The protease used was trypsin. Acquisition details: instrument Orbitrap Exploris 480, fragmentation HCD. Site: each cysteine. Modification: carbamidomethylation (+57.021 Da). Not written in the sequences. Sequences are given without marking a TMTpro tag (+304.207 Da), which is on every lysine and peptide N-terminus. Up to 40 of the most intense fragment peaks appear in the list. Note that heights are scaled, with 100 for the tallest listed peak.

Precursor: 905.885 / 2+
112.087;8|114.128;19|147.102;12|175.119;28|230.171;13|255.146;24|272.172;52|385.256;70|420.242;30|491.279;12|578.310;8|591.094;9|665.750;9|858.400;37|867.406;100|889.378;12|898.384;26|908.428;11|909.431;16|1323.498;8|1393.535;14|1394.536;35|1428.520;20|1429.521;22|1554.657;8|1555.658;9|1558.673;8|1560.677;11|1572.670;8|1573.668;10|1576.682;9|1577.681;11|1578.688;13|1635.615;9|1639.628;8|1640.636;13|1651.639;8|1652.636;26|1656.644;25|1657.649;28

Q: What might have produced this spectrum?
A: DASSQDCY[Phospho]DIPR
Match confidence: high

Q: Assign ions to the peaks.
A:
imm(R-17)	112.087
y1	175.119
y2-17	255.146
y2	272.172
y3	385.256
b1	420.242
b2	491.279
b3	578.310
b6	908.428

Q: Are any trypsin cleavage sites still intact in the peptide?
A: It has none.

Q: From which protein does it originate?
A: GRB2-associated-binding protein 1 (GAB1, Q13480), residues 399 to 410.